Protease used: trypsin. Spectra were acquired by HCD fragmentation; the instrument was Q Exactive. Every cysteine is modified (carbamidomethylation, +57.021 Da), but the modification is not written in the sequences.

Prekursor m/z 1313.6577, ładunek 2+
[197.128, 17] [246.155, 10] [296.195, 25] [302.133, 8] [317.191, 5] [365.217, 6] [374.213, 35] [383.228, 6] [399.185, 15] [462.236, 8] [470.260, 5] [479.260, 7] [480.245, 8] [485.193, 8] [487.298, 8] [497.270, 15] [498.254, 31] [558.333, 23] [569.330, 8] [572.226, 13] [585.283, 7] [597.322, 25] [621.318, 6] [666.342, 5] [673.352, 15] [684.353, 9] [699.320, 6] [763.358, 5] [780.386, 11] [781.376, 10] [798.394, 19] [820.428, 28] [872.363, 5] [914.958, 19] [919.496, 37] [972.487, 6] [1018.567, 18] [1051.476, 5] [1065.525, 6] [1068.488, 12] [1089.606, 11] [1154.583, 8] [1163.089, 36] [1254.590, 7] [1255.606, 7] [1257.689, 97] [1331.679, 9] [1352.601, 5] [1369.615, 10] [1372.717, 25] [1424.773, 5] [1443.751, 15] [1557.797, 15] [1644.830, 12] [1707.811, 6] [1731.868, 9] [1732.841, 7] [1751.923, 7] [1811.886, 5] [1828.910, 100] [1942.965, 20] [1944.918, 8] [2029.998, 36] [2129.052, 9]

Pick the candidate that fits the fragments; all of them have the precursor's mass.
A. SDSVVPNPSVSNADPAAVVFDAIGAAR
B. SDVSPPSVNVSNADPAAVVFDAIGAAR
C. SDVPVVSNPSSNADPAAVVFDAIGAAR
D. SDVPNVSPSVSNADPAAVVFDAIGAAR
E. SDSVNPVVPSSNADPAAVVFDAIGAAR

Option C, SDVPVVSNPSSNADPAAVVFDAIGAAR.

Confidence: very strong, 99%
Interpreted peaks: {"y19": 1828.910, "y13": 1257.689, "y9": 919.496, "y24++": 1163.089, "y21": 2029.998, "y4": 374.213, "b5": 498.254, "y8": 820.428, "internal VPV": 296.195, "b6": 597.322, "y14": 1372.717, "y6": 558.333, "y20": 1942.965, "b8": 798.394, "y19++": 914.958, "y10": 1018.567, "internal VP": 197.128, "y16": 1557.797, "internal PVVSN": 497.270, "y15": 1443.751, "b4": 399.185, "internal PSSNAD": 572.226, "y17": 1644.830, "y11": 1089.606, "b8-H2O": 780.386, "b8-NH3": 781.376, "b14": 1369.615, "y2": 246.155, "y18": 1731.868, "y22": 2129.052, "b7": 684.353, "y5": 487.298, "y24-NH3++": 1154.583, "b3": 302.133, "b5-H2O": 480.245, "a6": 569.330, "b13": 1254.590, "internal PVVS": 383.228, "b18": 1707.811, "y19-NH3": 1811.886, "a5": 470.260, "y3": 317.191, "b7-H2O": 666.342, "b14-NH3": 1352.601}